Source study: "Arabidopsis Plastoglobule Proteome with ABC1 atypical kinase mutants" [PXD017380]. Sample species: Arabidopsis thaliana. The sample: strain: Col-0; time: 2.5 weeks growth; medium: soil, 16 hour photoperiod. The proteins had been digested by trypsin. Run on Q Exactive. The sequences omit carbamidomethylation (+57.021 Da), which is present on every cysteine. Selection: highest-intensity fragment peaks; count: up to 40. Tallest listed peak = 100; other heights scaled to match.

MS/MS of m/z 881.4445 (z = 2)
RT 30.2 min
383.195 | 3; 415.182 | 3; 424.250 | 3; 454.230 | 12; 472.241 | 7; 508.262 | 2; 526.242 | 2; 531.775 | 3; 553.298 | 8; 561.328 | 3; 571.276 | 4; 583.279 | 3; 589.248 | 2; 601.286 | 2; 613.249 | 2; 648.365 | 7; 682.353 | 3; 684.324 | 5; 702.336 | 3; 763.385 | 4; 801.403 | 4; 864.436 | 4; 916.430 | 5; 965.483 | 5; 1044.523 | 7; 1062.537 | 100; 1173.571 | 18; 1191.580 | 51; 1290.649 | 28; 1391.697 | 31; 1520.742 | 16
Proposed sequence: AAVETVEPTTDSSIVDK
ID confidence: confident, 99%
Mods: none
Calculated monoisotopic mass: 1760.8680 Da
Intensity explained: 89%
Neutral mass: 1760.874 Da
Residues the ladder does not order: A1-V3, S13-K17
Interpreted peaks: int(PTTD) 415.182 | b5-H2O 454.230 | b5 472.241 | y10²⁺ 531.775 | b6-H2O 553.298 | y5 561.328 | int(PTTDSS) 589.248 | y6 648.365 | y7 763.385 | y15-H2O²⁺ 801.403 | y8 864.436 | y9 965.483 | y10-H2O 1044.523 | y10 1062.537 | y11-H2O 1173.571 | y11 1191.580 | y12 1290.649 | y13 1391.697 | y14 1520.742